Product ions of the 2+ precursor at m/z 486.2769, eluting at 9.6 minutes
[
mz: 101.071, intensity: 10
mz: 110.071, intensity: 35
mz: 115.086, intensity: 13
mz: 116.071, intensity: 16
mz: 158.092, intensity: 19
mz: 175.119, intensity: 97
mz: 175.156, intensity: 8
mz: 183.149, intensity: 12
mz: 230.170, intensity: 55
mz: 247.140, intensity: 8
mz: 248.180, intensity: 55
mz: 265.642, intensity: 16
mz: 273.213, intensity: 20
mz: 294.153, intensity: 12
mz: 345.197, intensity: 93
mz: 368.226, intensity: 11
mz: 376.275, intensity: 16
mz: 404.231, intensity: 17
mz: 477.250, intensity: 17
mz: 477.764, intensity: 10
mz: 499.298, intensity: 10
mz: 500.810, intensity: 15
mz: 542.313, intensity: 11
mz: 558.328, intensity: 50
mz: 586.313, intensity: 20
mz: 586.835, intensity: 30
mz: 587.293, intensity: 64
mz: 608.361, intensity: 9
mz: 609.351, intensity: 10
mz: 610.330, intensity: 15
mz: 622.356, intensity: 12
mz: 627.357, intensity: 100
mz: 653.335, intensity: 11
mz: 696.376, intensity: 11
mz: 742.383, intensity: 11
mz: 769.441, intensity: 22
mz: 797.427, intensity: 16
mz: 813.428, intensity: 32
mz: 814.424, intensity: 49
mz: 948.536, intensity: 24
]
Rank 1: (tmt)-N(deam)QGGPIR
P(correct): 0.98
Modifications: a TMT 6/10/11-plex tag on the N-terminus and deamidation on N1 | Chemical formula: C38[13C]4H71N12[15N]O13 | Mass error: -0.7 ppm | Explained intensity: 49% | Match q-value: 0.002 | Protein match: Adenylyl cyclase-associated protein (CAP1, A0A1D5Q032) | Location: 281-287 | Observed mass: 970.539 Da
Interpreted peaks:
y1: 175.12
y5: 499.30
y6: 627.36
b1: 345.20
b4: 587.29
b6: 797.43
y1-NH3: 158.09
y3-NH3: 368.23
y6-NH3: 610.33
a6: 769.44
precursor-NH3++: 477.76
immonium Q: 101.07
whole tag: 230.17

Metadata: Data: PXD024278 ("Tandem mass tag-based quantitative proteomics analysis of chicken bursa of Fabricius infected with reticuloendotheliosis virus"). The sample is from Gallus gallus. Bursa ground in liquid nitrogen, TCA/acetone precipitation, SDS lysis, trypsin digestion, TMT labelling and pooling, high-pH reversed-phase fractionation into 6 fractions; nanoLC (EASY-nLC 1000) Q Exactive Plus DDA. Recorded for this sample: strain: specific-pathogen-free chicken; material: bursa of Fabricius; fraction: 5. The proteins had been digested by trypsin. Acquisition details: instrument Q Exactive Plus, fragmentation HCD.